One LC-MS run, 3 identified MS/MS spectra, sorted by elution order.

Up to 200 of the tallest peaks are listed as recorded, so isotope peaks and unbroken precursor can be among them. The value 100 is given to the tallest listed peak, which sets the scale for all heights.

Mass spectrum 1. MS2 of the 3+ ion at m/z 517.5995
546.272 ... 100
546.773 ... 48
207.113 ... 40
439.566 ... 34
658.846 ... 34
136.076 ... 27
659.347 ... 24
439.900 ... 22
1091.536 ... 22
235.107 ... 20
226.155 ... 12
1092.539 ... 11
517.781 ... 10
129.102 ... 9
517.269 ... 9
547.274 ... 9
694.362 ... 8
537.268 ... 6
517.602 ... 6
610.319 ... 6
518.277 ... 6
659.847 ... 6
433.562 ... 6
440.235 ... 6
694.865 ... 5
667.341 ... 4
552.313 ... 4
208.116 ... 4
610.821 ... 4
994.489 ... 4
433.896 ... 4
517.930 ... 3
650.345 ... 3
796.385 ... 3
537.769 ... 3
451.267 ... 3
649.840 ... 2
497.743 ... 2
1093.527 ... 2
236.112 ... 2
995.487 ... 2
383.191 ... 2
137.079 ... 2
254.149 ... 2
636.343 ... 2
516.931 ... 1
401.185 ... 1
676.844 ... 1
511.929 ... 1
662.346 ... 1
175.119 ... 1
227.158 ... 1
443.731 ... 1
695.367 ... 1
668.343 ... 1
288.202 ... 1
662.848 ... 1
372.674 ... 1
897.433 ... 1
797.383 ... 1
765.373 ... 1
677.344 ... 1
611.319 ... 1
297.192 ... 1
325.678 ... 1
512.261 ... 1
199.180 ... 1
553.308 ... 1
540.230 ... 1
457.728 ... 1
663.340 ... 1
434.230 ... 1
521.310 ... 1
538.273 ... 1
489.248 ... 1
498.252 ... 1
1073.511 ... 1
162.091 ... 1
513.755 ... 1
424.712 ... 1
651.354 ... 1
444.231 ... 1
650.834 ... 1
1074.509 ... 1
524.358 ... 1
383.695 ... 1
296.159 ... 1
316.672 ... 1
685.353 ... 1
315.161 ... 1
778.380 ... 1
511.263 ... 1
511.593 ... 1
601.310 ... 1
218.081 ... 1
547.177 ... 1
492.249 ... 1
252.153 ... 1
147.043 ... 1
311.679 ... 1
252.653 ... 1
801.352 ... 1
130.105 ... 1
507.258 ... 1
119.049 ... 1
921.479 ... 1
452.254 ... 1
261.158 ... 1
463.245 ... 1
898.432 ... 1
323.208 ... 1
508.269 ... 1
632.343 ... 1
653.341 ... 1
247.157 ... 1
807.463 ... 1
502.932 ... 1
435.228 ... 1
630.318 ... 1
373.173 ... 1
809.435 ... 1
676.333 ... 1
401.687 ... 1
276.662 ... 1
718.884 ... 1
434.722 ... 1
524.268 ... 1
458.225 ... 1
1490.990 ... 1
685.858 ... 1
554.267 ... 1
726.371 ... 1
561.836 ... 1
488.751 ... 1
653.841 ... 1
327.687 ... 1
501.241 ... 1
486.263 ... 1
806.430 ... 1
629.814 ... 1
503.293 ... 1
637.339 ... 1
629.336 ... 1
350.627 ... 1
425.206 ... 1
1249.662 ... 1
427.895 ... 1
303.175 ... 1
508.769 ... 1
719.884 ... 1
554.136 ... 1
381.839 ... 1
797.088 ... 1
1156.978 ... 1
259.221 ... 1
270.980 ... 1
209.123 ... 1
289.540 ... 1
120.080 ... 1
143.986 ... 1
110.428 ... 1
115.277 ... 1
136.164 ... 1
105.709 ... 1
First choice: YAPKPPTEDTYLR
How sure: 99%
Modified residues: none | Elemental formula: C71H107N17O22 | Precursor error: -0.6 ppm | Intensity explained: 83% | Observed mass: 1549.777 Da | Order not fixed by the main ion series: none
Annotated peaks: imm. Y 136.08; imm. Y iso1 137.08; y1 175.12; a2 207.11; a2 iso1 208.12; int. PK 226.16; int. PK iso1 227.16; b2 235.11; b2 iso1 236.11; y4^2+ 276.66; y2 288.20; int. PPT 296.16; int. APK 297.19; int. PKP 323.21; b6^2+ 327.69; int. PPTE 425.21; y11^3+ 439.57; y11^3+ iso1 439.90; y11^3+ iso2 440.24; y3 451.27; y12^3+ 463.25; y8^2+ 497.74; prec-NH3^3+ 511.93; prec-NH3^3+ iso1 512.26; prec^3+ 517.60; int. PKPPT 521.31; y9-H2O^2+ 537.27; y9-H2O^2+ iso1 537.77; y9-H2O^2+ iso2 538.27; int. PPTED 540.23; y9^2+ 546.27; y9^2+ iso1 546.77; y9^2+ iso2 547.27; y4 552.31; y10-H2O^2+ 601.31; y10^2+ 610.32; y10^2+ iso1 610.82; y10^2+ iso2 611.32; y11-H2O^2+ 649.84; y11-H2O^2+ iso1 650.35; y11^2+ 658.85; y11^2+ iso1 659.35; y11^2+ iso2 659.85; y5 667.34; y5 iso1 668.34; y12-H2O^2+ 685.35; y12-H2O^2+ iso1 685.86; y12^2+ 694.36; y12^2+ iso1 694.87; y12^2+ iso2 695.37; y6 796.39; y6 iso1 797.38; y7 897.43; y7 iso1 898.43; y8 994.49; y8 iso1 995.49; y9 1091.54; y9 iso1 1092.54

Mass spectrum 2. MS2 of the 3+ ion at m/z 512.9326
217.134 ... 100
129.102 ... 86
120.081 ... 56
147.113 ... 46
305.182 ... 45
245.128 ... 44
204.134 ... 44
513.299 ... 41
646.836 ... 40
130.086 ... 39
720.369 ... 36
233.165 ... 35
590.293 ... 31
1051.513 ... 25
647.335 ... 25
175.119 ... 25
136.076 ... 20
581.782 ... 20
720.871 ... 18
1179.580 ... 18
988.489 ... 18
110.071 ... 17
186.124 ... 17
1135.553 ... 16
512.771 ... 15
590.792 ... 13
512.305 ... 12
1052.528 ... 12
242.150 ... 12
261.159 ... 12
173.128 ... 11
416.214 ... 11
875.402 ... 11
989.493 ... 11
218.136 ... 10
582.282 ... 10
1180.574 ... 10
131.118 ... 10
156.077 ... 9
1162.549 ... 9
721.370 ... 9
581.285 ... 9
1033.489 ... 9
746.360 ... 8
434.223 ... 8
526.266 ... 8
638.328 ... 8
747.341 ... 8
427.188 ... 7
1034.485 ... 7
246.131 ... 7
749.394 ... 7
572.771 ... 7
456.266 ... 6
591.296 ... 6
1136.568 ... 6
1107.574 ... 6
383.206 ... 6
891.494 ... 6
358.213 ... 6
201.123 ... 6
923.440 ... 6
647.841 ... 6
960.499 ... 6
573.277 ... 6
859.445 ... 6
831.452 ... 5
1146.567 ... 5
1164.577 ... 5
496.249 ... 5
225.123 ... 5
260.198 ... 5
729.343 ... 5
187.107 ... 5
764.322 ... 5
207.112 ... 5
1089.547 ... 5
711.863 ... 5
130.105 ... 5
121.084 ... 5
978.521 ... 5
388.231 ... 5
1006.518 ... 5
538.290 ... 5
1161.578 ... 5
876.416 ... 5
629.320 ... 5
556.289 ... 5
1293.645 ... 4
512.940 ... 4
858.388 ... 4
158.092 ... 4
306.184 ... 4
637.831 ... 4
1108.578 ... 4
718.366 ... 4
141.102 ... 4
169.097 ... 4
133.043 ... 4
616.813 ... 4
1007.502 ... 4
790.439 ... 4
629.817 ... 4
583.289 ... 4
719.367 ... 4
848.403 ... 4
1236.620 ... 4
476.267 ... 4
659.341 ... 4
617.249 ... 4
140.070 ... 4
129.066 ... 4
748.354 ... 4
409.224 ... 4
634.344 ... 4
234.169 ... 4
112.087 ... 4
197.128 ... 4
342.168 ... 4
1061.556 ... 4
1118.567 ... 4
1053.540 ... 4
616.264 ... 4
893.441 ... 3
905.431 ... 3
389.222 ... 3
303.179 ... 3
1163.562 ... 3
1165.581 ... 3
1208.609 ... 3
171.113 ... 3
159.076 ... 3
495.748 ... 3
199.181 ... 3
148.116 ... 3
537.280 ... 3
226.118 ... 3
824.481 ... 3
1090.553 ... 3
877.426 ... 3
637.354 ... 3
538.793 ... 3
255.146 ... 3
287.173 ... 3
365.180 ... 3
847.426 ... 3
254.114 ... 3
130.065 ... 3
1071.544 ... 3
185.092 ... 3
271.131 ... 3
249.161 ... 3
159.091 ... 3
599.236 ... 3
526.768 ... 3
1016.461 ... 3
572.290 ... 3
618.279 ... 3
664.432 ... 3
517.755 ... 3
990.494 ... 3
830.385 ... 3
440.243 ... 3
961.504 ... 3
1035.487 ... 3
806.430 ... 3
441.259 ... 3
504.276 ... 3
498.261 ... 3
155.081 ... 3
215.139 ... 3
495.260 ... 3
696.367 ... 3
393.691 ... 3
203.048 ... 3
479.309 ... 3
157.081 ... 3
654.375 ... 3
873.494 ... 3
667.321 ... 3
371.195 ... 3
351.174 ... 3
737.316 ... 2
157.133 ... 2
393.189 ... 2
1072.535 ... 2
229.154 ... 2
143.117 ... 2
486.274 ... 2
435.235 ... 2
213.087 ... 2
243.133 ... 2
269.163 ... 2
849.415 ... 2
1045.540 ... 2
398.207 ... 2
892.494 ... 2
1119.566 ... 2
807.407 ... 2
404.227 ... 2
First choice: PFLQC[Carbamidomethyl]TRSIETGK
How sure: 99%
Modified residues: carbamidomethylation on C5 | Elemental formula: C66H109N19O21S | Precursor error: -0.4 ppm | Intensity explained: 60% | Observed mass: 1535.776 Da | Order not fixed by the main ion series: none
Annotated peaks: imm. R-NH3 112.09; imm. F 120.08; imm. F iso1 121.08; y1-H2O 129.10; y1-NH3 130.09; y1-H2O iso1 130.11; imm. C(cam) 133.04; y1 147.11; y1 iso1 148.12; int. TG 159.08; int. SI-CO 173.13; y2-H2O 186.12; y2-NH3 187.11; int. SI 201.12; y2 204.13; int. IE-CO 215.14; a2 217.13; a2 iso1 218.14; int. IE-H2O 225.12; int. FL-CO 233.17; int. FL-CO iso1 234.17; int. LQ 242.15; int. IE 243.13; b2 245.13; b2 iso1 246.13; int. FL 261.16; y3-H2O 287.17; y3 305.18; y3 iso1 306.18; b3 358.21; y4-H2O 416.21; y4 434.22; b4 486.27; b8^2+ 495.75; y9-NH3^2+ 517.76; y9^2+ 526.27; y9^2+ iso1 526.77; y10-H2O^2+ 581.29; y10-NH3^2+ 581.78; y10-NH3^2+ iso1 582.28; y10^2+ 590.29; y10^2+ iso1 590.79; y10^2+ iso2 591.30; b10^2+ 616.81; y6 634.34; y11-H2O^2+ 637.83; y11-NH3^2+ 638.33; y11^2+ 646.84; y11^2+ iso1 647.34; y11^2+ iso2 647.84; y12-NH3^2+ 711.86; y12^2+ 720.37; y12^2+ iso1 720.87; y12^2+ iso2 721.37; b6-H2O 729.34; b6 747.34; y7 790.44; y8 891.49; y8 iso1 892.49; y9 1051.51; y10-H2O 1161.58; y10-NH3 1162.55; y10-NH3 iso1 1163.56; y10 1179.58; y10 iso1 1180.57

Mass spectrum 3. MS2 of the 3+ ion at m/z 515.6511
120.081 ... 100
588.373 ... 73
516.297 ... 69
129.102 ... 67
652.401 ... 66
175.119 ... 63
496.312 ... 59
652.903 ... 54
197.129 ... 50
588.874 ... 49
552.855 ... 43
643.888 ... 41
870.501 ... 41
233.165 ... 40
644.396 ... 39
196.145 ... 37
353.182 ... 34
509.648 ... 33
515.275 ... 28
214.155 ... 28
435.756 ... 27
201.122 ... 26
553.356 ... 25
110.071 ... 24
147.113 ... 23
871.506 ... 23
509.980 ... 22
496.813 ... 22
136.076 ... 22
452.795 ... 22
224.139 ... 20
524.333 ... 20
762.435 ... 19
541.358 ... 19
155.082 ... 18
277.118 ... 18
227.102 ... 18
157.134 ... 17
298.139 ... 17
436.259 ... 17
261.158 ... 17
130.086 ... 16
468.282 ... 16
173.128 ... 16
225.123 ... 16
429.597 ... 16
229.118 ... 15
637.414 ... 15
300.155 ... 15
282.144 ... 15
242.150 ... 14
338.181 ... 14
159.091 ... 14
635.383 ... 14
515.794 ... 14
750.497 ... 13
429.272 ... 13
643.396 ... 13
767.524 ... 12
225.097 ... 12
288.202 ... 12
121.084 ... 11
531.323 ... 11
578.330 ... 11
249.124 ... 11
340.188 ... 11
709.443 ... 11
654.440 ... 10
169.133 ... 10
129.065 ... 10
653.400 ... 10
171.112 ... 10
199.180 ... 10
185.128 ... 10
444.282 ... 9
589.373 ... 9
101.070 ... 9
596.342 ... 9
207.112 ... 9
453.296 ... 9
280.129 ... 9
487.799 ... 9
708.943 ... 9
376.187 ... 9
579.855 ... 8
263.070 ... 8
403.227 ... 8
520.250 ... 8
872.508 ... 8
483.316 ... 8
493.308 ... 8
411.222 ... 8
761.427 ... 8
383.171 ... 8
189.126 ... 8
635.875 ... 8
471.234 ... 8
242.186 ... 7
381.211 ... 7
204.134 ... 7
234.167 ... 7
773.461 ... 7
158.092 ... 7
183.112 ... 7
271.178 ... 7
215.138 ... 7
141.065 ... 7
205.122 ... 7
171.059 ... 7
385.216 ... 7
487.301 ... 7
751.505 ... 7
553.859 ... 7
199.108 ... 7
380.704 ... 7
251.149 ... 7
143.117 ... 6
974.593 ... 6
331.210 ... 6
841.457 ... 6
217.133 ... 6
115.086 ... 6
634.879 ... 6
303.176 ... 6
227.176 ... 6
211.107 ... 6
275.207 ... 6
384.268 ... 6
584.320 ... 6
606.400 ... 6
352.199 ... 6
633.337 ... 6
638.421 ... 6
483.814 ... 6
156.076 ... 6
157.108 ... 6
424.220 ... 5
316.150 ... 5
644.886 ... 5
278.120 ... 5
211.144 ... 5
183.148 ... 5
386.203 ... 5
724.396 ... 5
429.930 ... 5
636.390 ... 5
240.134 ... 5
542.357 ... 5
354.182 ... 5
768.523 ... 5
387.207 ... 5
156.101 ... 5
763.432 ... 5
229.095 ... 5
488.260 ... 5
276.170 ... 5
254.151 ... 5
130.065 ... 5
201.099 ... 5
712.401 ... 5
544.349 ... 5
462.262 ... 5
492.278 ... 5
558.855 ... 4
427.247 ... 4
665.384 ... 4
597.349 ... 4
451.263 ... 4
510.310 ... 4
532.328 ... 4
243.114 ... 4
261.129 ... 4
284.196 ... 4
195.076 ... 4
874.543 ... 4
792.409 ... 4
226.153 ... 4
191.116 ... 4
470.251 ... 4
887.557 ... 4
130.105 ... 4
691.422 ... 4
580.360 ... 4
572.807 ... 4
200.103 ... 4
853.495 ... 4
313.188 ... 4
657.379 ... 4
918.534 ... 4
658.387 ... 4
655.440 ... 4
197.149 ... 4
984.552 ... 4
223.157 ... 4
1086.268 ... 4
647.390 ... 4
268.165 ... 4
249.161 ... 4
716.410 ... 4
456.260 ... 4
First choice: QLQALSHLLPRLR
How sure: 99%
Modified residues: none | Elemental formula: C69H121N23O17 | Precursor error: +0.3 ppm | Intensity explained: 46% | Observed mass: 1543.931 Da | Order not fixed by the main ion series: P10-R11
Annotated peaks: a1 101.07; imm. H 110.07; y1-H2O 157.11; int. AL-CO 157.13; y1-NH3 158.09; int. LS-CO 173.13; y1 175.12; int. LS-H2O 183.11; int. LP-CO 183.15; int. AL 185.13; int. LL-CO 199.18; int. QA 200.10; int. LS 201.12; int. LP 211.14; a2 214.16; int. HL-CO 223.16; b2-H2O 224.14; int. SH 225.10; b2-NH3 225.12; int. LL 227.18; b2 242.15; int. HL 251.15; y2 288.20; int. LQA 313.19; int. LSH 338.18; b3-H2O 352.20; b3-NH3 353.18; b3-NH3 iso1 354.18; b7-H2O^2+ 380.70; y6^2+ 384.27; b4-NH3 424.22; y7-NH3^2+ 444.28; int. LSHL 451.26; y7^2+ 452.80; y7^2+ iso1 453.30; y8-H2O^2+ 487.30; y8-NH3^2+ 487.80; y8^2+ 496.31; y8^2+ iso1 496.81; prec-H2O^3+ 509.65; prec-H2O^3+ iso1 509.98; prec-H2O^3+ iso2 510.31; y4-NH3 524.33; y4 541.36; y4 iso1 542.36; y9^2+ 552.86; y9^2+ iso1 553.36; y9^2+ iso2 553.86; y10-NH3^2+ 579.86; y10-NH3^2+ iso1 580.36; y10^2+ 588.37; y10^2+ iso1 588.87; y10^2+ iso2 589.37; y5-NH3 637.41; y5-NH3 iso1 638.42; y11-H2O^2+ 643.40; y11-NH3^2+ 643.89; y11-NH3^2+ iso1 644.40; y11^2+ 652.40; y11^2+ iso1 652.90; y11^2+ iso2 653.40; y5 654.44; y5 iso1 655.44; y12^2+ 708.94; y12^2+ iso1 709.44; y6-NH3 750.50; y6-NH3 iso1 751.51; y6 767.52; y6 iso1 768.52; y7-NH3 887.56; y8-NH3 974.59

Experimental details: Fragmentation mode: HCD. Material: synthetic peptides.